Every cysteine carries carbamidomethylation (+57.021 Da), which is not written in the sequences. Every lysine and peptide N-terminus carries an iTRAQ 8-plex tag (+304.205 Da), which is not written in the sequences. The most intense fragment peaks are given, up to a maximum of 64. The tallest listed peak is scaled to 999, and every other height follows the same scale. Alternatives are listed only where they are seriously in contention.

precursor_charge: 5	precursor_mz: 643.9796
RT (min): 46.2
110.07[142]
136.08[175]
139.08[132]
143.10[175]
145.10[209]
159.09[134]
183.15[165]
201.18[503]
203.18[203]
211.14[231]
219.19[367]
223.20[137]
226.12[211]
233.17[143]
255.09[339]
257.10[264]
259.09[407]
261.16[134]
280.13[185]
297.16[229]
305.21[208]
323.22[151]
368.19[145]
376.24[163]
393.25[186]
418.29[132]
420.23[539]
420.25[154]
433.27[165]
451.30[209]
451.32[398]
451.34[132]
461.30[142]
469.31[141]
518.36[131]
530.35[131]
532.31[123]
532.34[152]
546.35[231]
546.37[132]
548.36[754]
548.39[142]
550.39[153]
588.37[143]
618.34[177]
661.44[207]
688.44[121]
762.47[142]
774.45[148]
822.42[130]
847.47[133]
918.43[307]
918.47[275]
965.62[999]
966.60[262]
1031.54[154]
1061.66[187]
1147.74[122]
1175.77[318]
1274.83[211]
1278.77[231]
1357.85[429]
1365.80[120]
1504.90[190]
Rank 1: DLKPLVTFLQSSPQAAHILPK
ID confidence: firm, 99%
Close rivals: nothing close
Mods: only the fixed ones
Molecular formula: C128[13C]21H247N36[15N]3O38
Theoretical neutral mass: 3214.9210 Da
Mass error: -18.4 ppm
Share of listed intensity explained: 35%
Bonds covered: 10 of 20
Measured neutral mass: 3214.862 Da
Ion assignments: 110.07 = imm(H), 368.19 = internal-PQAA, 420.23 = b1, 451.32 = y1, 548.36 = y2, 588.37 = b5 2+, 661.44 = y3, 688.44 = b7 2+, 965.62 = b3, 1175.77 = b5, 1274.83 = b6, 1278.77 = y9, 1357.85 = b7-H2O, 1365.80 = y10, 1504.90 = b8-H2O

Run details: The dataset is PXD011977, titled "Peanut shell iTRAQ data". Organism(s): Arachis hypogaea. Conditions of this sample: run type: fraction series; material: shell; extract: high-pH reversed-phase peptide fraction; itraq channels: mixed treatment conditions. Proteolysis was carried out with trypsin. The spectra were recorded on TripleTOF 5600.